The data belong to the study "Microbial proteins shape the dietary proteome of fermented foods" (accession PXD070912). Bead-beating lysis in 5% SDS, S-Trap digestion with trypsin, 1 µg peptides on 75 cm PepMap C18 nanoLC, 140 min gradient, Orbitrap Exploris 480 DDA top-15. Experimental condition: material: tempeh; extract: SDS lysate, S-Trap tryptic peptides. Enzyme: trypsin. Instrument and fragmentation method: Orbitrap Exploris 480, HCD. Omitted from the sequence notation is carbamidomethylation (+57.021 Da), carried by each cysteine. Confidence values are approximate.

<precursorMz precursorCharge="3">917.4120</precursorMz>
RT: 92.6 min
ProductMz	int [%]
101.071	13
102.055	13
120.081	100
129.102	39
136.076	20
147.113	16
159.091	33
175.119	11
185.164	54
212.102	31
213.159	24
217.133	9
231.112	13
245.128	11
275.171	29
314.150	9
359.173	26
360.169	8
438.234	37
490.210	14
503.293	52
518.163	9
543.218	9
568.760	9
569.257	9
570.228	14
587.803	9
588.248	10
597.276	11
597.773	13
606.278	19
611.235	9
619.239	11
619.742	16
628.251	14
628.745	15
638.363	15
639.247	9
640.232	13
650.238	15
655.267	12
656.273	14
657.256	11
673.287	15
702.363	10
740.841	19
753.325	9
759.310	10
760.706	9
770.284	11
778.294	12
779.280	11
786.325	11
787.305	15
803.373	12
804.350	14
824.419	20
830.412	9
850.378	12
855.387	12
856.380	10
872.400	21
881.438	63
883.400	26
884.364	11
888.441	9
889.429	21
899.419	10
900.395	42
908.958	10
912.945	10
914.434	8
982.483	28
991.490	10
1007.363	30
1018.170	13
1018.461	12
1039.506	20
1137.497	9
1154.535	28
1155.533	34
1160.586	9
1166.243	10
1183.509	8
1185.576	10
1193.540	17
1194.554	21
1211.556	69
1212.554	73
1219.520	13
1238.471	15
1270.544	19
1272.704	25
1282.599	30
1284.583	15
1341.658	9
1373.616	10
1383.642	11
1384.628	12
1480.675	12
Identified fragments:
y1+ +K	147.113
y3+ +GA	275.171
y4+ +Y	438.234
y8+	824.419
y9+ +G	881.438
y10+ +T	982.483
y11+ +G	1039.506
y12+ +N[+0.9840]	1154.535
y13+ +G	1211.556
y13++	606.278
y14+ +A	1282.599
y15+ +T	1383.642
b2+ +VI	213.159
b6+	702.363
b11+	1219.520
y1-H2O+	129.102
y12-NH3+	1137.497
y12-H2O++	568.760
y12-NH3++	569.257
y13-H2O+	1193.540
y13-H2O++	597.276
y13-NH3++	597.773
a2+	185.164
int. PNF	359.173
int. PNFM	490.210
int. PNFMC	650.238
immonium Q	101.071
immonium E	102.055
immonium F	120.081
immonium Y	136.076
y12+ isotope	1155.533
y13+ isotope	1212.554
Best candidate: VIPNFMCQGGDFTAGN[+0.9840]GTGGESIYGAK selected as M+1
Match confidence: 0.90
Mods: deamidation on N16
Formula: C118H177N31O41S2
Explained intensity: 48%
Backbone bonds with an ion: 14 of 26
Neutral mass: 2749.214 Da (M+1 peak)